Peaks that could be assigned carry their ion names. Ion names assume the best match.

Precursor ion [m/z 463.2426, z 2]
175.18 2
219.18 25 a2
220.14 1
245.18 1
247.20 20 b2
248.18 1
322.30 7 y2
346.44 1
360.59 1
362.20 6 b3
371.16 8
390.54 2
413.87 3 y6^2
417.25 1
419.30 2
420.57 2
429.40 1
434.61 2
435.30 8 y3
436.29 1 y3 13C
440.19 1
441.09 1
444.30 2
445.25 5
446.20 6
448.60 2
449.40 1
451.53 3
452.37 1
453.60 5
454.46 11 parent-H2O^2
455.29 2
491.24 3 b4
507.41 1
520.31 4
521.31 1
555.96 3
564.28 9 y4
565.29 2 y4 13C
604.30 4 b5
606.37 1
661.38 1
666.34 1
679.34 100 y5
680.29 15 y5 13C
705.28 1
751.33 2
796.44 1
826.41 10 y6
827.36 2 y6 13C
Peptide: VFDEIFR, probability 99%
Modified residues: none | Chemical formula: C44H64N10O12 | Calculated monoisotopic mass: 924.4705 Da | Precursor error: +0.1 ppm | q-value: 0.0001 | Stretches of unproven order: F6-R7

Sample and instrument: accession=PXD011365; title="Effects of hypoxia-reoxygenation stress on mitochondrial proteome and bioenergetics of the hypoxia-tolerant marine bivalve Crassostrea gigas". Sample source (organism): Magallana gigas. Cleaved with trypsin. MS2 resolution: low (0.5 m/z tolerance).